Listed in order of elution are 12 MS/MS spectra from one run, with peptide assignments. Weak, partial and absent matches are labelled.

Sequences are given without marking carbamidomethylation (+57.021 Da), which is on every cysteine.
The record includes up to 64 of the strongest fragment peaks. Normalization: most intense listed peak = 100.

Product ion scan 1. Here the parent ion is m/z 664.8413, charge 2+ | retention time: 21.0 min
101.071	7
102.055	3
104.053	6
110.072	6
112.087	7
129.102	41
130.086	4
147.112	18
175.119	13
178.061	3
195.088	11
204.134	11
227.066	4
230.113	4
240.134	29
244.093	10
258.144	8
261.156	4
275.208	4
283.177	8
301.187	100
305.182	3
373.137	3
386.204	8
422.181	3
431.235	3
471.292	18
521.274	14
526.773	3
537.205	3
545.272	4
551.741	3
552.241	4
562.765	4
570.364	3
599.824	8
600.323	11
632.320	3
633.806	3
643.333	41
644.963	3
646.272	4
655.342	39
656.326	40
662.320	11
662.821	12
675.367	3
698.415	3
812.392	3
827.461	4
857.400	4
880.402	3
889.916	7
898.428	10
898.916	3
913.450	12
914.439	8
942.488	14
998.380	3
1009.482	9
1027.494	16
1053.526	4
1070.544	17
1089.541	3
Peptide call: EKQDEQVGLPGK with an M+1 precursor - 90%
Fragment annotation:
y1 147.112
y2 204.134
y3 301.187
y5 471.292
y6 570.364
y7 698.415
y8 827.461
y9 942.488
y10 1070.544
y11²⁺ 599.824
b2 258.144
b3 386.204
b7 857.400
b9 1027.494
y1-H2O 129.102
y1-NH3 130.086
y3-H2O 283.177
y10-NH3 1053.526
y10-H2O²⁺ 526.773
b2-H2O 240.134
a1 102.055
precursor-H2O²⁺ 655.342
internal QD 244.093
internal QDE 373.137
Imm-Q 101.071
y11²⁺ iso1 600.323

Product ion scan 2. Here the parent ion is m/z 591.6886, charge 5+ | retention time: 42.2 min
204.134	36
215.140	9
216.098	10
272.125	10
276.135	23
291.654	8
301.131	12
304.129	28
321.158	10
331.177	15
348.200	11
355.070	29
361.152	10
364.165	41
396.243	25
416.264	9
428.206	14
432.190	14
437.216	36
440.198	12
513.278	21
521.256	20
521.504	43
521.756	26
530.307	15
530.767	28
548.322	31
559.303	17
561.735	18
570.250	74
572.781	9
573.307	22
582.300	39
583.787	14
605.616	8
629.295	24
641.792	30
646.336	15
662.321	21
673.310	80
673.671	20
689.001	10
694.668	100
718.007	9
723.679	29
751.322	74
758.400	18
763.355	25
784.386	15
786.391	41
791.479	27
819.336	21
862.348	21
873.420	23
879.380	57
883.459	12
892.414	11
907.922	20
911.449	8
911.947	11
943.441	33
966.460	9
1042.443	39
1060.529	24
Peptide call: RLNECISPVANEM(+15.99)NHLPAHSHDLQR - 90%
Fragment annotation:
y3 416.264
y9 1060.529
y9²⁺ 530.767
y15²⁺ 907.922
y15³⁺ 605.616
y16²⁺ 943.441
y16³⁺ 629.295
y17³⁺ 662.321
y18³⁺ 694.668
y19³⁺ 723.679
b4 513.278
b5 673.310
b6 786.391
b7 873.420
b7²⁺ 437.216
b7-H2O²⁺ 428.206
a6 758.400
internal HLP 348.200
internal CIS 361.152

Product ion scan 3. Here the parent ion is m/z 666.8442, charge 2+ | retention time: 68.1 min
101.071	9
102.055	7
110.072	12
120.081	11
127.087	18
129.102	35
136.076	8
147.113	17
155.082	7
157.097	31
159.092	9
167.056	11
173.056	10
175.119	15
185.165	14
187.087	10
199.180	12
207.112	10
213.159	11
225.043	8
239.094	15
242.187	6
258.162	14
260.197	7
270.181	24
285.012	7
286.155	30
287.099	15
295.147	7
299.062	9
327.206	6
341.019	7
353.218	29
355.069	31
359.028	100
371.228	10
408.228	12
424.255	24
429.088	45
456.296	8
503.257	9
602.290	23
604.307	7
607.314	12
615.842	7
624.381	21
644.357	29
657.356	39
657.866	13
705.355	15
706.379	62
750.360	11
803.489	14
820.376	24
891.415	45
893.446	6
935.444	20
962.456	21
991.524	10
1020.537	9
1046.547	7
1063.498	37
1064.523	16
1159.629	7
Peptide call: (+43.01)-LITAADTTAEQR - 99%
Fragment annotation:
y1 175.119
y4 503.257
y5 604.307
y6 705.355
y7 820.376
y8 891.415
y9 962.456
y10 1063.498
b1 157.097
b2 270.181
b3 371.228
y2-NH3 286.155
b3-H2O 353.218
b4-H2O 424.255
a1 129.102
a2 242.187
Imm-Q 101.071
Imm-E 102.055

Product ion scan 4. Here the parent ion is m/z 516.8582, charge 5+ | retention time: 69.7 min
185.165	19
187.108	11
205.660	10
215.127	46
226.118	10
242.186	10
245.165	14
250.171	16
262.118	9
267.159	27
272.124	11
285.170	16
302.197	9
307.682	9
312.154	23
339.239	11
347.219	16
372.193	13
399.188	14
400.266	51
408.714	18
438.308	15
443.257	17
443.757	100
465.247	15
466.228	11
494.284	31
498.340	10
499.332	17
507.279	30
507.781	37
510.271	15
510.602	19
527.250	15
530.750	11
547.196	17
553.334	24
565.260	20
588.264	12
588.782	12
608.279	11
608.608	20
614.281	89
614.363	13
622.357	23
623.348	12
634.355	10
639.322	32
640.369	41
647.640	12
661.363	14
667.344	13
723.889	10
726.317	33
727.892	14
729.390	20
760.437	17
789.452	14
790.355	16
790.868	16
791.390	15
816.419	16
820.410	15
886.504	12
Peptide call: KLPVDSVFNKFEDEDSDDVPRK with an M+1 precursor - 90%
Fragment annotation:
y3 400.266
y4 499.332
y4²⁺ 250.171
y5 614.363
y5²⁺ 307.682
y6 729.390
y7 816.419
y7²⁺ 408.714
y8²⁺ 466.228
y9²⁺ 530.750
y10²⁺ 588.264
y12²⁺ 726.317
y13³⁺ 527.250
y14³⁺ 565.260
y15³⁺ 614.281
b2 242.186
b3 339.239
b4 438.308
b5 553.334
b6 640.369
b8 886.504
b8²⁺ 443.757
b6-H2O 622.357
internal SV 187.108
internal FN 262.118
internal PVD 312.154
internal PVDS 399.188

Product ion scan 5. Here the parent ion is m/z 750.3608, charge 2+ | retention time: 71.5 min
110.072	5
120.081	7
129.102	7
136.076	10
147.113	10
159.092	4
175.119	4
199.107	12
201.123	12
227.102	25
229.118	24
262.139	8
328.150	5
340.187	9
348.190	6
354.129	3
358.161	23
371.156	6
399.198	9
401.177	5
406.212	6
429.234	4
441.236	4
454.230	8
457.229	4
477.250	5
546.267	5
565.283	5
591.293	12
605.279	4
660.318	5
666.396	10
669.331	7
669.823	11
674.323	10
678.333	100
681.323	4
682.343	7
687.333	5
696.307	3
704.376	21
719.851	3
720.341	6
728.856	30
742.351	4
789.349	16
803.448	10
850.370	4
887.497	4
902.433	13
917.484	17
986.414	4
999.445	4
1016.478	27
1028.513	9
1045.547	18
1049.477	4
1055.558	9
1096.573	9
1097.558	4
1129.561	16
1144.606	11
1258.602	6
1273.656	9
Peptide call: (+43.01)-TPELNLDQFHDK - 99%
Fragment annotation:
y1 147.113
y2 262.139
y3 399.198
y4 546.267
y5 674.323
y6 789.349
y7 902.433
y8 1016.478
y9 1129.561
y9²⁺ 565.283
y10 1258.602
y11²⁺ 678.333
b3 371.156
y1-H2O 129.102
y8-NH3 999.445
y11-H2O²⁺ 669.331
y11-NH3²⁺ 669.823
internal PEL 340.187
internal PELN 454.230
internal PELNLD 682.343
Imm-H 110.072
Imm-F 120.081

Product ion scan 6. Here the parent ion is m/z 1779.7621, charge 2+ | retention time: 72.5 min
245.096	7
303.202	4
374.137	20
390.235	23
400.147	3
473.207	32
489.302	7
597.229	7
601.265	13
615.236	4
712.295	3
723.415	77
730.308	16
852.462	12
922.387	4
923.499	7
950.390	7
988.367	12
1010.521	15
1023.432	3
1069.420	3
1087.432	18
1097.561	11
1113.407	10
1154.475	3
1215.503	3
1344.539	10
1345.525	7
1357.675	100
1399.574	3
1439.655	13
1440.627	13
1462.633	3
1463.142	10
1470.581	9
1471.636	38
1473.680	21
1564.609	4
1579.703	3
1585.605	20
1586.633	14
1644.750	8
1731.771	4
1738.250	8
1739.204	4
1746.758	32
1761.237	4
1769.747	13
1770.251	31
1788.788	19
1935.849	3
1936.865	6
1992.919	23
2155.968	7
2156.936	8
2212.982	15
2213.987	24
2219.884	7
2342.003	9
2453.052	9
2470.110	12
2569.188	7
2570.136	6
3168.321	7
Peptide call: Q(+0.98)GSGSSQPMEVQEGYGFGSGDDPYSSAEPHVSGVK - 55%; alternatively QGSGSSQPMEVQEGYGFGSGDDPYSSAEPHVSGVK with an M+1 precursor - 20%; alternatively QGSGSSQ(+0.98)PMEVQEGYGFGSGDDPYSSAEPHVSGVK - 15%; alternatively QGSGSSQPMEVQ(+0.98)EGYGFGSGDDPYSSAEPHVSGVK - 10%
Fragment annotation (first sequence):
y3 303.202
y4 390.235
y5 489.302
y7 723.415
y8 852.462
y9 923.499
y10 1010.521
y11 1097.561
y13 1357.675
y16 1644.750
y17 1731.771
y18 1788.788
y19 1935.849
y20 1992.919
y21 2155.968
y22 2212.982
y23 2342.003
y24 2470.110
y25 2569.188
b8 730.308
y24-NH3 2453.052
b5-H2O 400.147
b7-H2O 615.236
b8-H2O 712.295
y19 iso1 1936.865
y22 iso1 2213.987

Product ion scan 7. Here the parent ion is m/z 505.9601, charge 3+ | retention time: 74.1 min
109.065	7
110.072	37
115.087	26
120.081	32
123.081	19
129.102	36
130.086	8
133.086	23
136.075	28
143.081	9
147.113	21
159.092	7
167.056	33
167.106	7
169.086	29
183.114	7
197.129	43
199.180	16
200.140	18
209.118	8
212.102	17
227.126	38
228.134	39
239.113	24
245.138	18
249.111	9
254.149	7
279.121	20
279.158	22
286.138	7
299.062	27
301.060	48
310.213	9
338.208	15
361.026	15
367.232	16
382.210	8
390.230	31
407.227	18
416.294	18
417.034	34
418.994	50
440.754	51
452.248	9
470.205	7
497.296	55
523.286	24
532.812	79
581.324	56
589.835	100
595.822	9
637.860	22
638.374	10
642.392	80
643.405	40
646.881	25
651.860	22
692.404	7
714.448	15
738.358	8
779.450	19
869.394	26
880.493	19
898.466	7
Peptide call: (-17.03)-QLLNAITHPEIRK - 99%
Fragment annotation:
y1 147.113
y3 416.294
y5 642.392
y6 779.450
y6²⁺ 390.230
y7 880.493
y7²⁺ 440.754
y8²⁺ 497.296
y9²⁺ 532.812
y10²⁺ 589.835
b3 338.208
b4 452.248
b5 523.286
y1-H2O 129.102
y1-NH3 130.086
y3-NH3²⁺ 200.140
y10-NH3²⁺ 581.324
y11-NH3²⁺ 637.860
a2 197.129
a3 310.213
internal LN 228.134
internal TH 239.113
Imm-H 110.072

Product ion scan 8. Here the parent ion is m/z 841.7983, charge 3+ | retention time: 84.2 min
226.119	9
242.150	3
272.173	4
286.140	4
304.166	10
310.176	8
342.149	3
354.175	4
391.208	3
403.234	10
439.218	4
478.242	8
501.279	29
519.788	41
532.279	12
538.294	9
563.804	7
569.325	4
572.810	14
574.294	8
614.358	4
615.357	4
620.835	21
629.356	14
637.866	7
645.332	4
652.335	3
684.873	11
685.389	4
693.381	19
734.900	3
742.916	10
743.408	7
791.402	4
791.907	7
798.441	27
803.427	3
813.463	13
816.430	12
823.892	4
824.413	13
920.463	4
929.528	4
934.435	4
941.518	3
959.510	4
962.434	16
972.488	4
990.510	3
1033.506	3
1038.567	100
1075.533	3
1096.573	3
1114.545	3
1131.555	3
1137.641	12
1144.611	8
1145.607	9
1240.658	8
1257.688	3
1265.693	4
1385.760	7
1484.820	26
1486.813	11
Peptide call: PGHVSPLQLTNIQVPQQALPTQR with an M+1 precursor - 90%
Fragment annotation:
y4 501.279
y5 614.358
y6 685.389
y7 813.463
y8 941.518
y9 1038.567
y9²⁺ 519.788
y10 1137.641
y10²⁺ 569.325
y11 1265.693
b4 391.208
b5 478.242
b8 816.430
b9 929.528
b11 1144.611
b11²⁺ 572.810
b12 1257.688
b12²⁺ 629.356
b13 1385.760
b13²⁺ 693.381
b14 1484.820
b14²⁺ 742.916
b8-H2O 798.441
b11-H2O²⁺ 563.804
b12-NH3 1240.658
b12-NH3²⁺ 620.835
b13-NH3²⁺ 684.873
internal PQ 226.119
internal LQ 242.150
internal PQQ 354.175
y5 iso1 615.357
b11 iso1 1145.607

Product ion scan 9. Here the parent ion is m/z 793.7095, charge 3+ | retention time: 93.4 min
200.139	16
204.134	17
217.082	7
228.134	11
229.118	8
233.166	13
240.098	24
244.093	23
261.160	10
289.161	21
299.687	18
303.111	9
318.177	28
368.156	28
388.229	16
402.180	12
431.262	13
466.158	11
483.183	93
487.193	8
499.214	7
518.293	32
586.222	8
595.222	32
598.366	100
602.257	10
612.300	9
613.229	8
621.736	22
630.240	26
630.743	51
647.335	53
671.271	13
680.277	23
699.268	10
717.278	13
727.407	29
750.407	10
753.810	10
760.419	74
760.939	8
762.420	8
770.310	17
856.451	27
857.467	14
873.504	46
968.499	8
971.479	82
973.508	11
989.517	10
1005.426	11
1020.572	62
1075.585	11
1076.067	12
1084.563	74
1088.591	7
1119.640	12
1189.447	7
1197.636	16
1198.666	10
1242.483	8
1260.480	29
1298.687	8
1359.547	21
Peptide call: QQQDFSASSTTILDEEPIVNR with an M+1 precursor - 45%; alternatively Q(+0.98)QQDFSASSTTILDEEPIVNR - 35%; alternatively QQQ(+0.98)DFSASSTTILDEEPIVNR - 5%; alternatively none of these - 15%
Fragment annotation (first sequence):
y2 289.161
y3 388.229
y5 598.366
y5²⁺ 299.687
y6 727.407
y7 856.451
y8 971.479
y9 1084.563
y10 1197.636
y11 1298.687
b2-NH3 240.098
b3-NH3 368.156
b4-NH3 483.183
b6-NH3 717.278

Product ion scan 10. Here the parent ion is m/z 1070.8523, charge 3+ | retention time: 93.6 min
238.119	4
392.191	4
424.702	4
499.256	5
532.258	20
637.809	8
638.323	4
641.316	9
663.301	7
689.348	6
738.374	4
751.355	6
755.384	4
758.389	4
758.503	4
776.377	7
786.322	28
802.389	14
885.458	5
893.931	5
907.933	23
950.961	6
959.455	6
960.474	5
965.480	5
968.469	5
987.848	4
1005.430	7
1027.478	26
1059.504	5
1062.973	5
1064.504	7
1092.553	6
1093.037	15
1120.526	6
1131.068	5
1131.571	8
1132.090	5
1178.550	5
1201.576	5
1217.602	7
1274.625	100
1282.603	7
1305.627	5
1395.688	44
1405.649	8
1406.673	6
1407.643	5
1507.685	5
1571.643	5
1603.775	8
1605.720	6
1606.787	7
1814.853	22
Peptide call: QRQPMPASMPGTLPNPTMPGSSAVLMPMER with an M+1 precursor - 90%
Fragment annotation:
y4 532.258
y5 663.301
y6 776.377
y12 1274.625
y12²⁺ 637.809
y13 1405.649
y15 1603.775
y15²⁺ 802.389
y17 1814.853
y17²⁺ 907.933
b5 641.316
b6 738.374
b9 1027.478
b12 1282.603
b13 1395.688
b15 1606.787
b18²⁺ 968.469
b24²⁺ 1217.602
b13-H2O²⁺ 689.348
b17-H2O²⁺ 893.931
b18-H2O²⁺ 959.455
precursor-H2O³⁺ 1064.504

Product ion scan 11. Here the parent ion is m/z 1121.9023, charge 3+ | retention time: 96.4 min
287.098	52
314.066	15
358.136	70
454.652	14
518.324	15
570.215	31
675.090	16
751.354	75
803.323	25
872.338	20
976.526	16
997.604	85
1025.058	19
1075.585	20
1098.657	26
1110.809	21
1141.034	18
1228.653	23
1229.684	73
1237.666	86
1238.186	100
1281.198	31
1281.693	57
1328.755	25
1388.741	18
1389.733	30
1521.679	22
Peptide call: (+43.01)-DQATENTSPLNTPHTSANLVMTPQGQLLTLK - 90%
Fragment annotation:
y9 997.604
y10 1098.657
y11 1229.684
y12 1328.755
y18²⁺ 976.526
y19²⁺ 1025.058
y20²⁺ 1075.585
y23²⁺ 1237.666
y24²⁺ 1281.198
y26²⁺ 1388.741
b2 287.098
b3 358.136
b7 803.323
y23-H2O²⁺ 1228.653
b5-H2O 570.215
b8-H2O 872.338
y24²⁺ iso1 1281.693

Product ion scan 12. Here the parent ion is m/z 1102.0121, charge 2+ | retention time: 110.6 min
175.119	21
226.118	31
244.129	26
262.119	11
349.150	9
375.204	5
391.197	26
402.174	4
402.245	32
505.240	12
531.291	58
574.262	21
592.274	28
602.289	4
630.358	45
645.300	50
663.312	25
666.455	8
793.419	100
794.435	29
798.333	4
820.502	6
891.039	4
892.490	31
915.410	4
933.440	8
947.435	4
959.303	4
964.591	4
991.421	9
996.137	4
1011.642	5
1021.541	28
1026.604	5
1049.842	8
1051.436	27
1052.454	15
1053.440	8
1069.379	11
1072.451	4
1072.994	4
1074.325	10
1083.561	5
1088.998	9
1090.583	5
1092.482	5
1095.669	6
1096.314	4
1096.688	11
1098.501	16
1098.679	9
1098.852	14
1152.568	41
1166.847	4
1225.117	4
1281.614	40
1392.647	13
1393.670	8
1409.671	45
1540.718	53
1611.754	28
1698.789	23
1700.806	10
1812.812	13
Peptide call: (+43.01)-SIFNSAMQEMEVYVENIR - 99%
Fragment annotation:
y1 175.119
y3 402.245
y4 531.291
y5 630.358
y6 793.419
y7 892.490
y8 1021.541
y9 1152.568
y10 1281.614
y11 1409.671
y12 1540.718
y13 1611.754
y14 1698.789
y15 1812.812
b2 244.129
b3 391.197
b4 505.240
b5 592.274
b6 663.312
y11-NH3 1392.647
b2-H2O 226.118
b5-H2O 574.262
b6-H2O 645.300
internal FN 262.119
internal FNS 349.150
internal IFN 375.204

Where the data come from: Origin (species): Homo sapiens. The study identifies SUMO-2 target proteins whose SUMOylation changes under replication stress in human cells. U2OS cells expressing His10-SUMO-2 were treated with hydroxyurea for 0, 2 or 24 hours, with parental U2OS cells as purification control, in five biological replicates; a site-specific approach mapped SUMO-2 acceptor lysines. Recorded for this sample: strain: U2OS; treatment: hydroxyurea; time: 24 h; extract: His10-SUMO-2 conjugate purification (denaturing). Proteins were digested with trypsin. Fragmented using HCD.